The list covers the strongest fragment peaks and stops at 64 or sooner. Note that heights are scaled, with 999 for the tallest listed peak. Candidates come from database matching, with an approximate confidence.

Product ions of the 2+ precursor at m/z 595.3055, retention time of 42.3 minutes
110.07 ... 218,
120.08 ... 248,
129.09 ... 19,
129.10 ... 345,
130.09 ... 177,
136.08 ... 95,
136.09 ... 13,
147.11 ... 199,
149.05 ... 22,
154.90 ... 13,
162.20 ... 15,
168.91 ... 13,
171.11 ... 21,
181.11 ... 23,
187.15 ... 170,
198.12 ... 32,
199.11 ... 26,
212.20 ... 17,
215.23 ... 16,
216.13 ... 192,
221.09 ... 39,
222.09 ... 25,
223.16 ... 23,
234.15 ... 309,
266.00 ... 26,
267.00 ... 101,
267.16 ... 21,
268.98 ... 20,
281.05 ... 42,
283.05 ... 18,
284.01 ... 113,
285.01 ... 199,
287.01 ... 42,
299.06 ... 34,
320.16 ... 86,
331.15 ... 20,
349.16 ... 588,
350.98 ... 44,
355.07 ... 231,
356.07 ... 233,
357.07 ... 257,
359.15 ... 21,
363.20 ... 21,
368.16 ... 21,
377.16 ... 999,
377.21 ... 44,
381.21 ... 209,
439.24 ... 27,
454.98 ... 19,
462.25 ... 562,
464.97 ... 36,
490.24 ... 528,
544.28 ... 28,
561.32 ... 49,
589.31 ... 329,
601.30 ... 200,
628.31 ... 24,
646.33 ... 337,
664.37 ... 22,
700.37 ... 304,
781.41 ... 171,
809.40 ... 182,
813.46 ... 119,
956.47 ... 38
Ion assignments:
147.11  y1
234.15  y2
381.21  y3
544.28  y4
601.30  y5
700.37  y6
813.46  y7
377.16  b4
490.24  b5
589.31  b6
646.33  b7
809.40  b8
956.47  b9
129.10  y1-H2O
130.09  y1-NH3
216.13  y2-H2O
363.20  y3-H2O
222.09  b3-H2O
359.15  b4-H2O
628.31  b7-H2O
349.16  a4
462.25  a5
561.32  a6
781.41  a8
320.16  int. VGY
368.16  int. GYF
110.07  immonium H
120.08  immonium F
136.08  immonium Y
Proposed sequence: [Gln->pyro-Glu]-QGAHIVGYFSK
How sure: 0.99
PTMs: cyclisation to pyroglutamate on the N-terminus
Molecular formula: C56H80N14O15
Theoretical neutral mass: 1188.5928 Da
Matched intensity: 77%
Backbone bonds with an ion: 7 of 10
Protein: Histone acetyltransferase KAT8 (KAT8, Q9H7Z6)
Observed mass: 1188.596 Da
Order taken from the database: Q1-H4

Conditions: Species: Homo sapiens. The proteins underwent trypsin digestion. Acquired with HCD fragmentation.